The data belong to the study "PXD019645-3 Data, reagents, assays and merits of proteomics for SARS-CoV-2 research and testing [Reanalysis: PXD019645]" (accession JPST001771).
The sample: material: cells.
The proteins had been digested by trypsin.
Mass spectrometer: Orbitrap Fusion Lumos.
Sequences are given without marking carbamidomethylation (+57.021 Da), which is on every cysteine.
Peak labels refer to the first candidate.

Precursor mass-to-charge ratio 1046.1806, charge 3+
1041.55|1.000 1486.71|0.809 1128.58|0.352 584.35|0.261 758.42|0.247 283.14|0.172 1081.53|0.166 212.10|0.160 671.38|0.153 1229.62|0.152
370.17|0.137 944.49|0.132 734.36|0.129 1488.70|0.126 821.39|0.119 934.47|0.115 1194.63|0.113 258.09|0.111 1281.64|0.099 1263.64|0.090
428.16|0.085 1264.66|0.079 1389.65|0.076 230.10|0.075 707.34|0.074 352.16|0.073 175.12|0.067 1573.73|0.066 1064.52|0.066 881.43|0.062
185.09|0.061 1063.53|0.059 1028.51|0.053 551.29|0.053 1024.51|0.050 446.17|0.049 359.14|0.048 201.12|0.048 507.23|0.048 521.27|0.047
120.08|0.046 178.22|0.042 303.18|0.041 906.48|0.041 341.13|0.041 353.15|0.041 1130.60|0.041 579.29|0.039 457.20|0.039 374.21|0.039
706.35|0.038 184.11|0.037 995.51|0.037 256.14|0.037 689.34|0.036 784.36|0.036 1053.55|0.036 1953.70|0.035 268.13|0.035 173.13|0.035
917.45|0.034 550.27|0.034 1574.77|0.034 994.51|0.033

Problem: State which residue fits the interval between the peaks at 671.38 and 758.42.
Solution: The difference is 87.04, which corresponds to serine (S), residue mass 87.03.

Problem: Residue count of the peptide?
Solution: 29 residues.

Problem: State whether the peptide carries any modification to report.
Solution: Modifications to report: none.

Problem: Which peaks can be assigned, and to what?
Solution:
  120.08 imm(F)
  173.13 a2
  175.12 y1
  184.11 internal PN-CO
  185.09 internal SP
  201.12 b2
  212.10 internal PN
  230.10 internal PC-CO
  258.09 internal PC
  283.14 internal PNA
  303.18 y2
  341.13 internal PCT-H2O
  359.14 internal PCT
  370.17 internal SPNA
  374.21 y3
  446.17 internal SPCT
  507.23 internal PSGHQ
  521.27 y9^2
  551.29 a6
  579.29 b6
  584.35 y5
  671.38 y6
  689.34 b7-H2O
  707.34 b7
  758.42 y7
  821.39 b8
  917.45 b9-NH3
  934.47 b9
  944.49 y8
  1024.51 y9-NH3
  1028.51 y19^2
  1041.55 y9
  1053.55 a10
  1063.53 b10-H2O
  1064.52 b10-NH3
  1081.53 b10
  1128.58 y10
  1194.63 b11
  1229.62 y11
  1263.64 b12-H2O
  1281.64 b12
  1389.65 y12
  1486.71 y13
  1573.73 y14

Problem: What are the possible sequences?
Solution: LSPSGHQNLFLSPNASPCTSPWSSPLAQR - very strong, 99%

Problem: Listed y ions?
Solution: y1, y2, y3, y5, y6, y7, y8, y9, y10, y11, y12, y13, y14 and y19.

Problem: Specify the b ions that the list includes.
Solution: b2, b6, b7, b8, b9, b10, b11 and b12.

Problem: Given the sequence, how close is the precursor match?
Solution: The deviation from the calculated m/z of 1046.1805 is +0.1 ppm.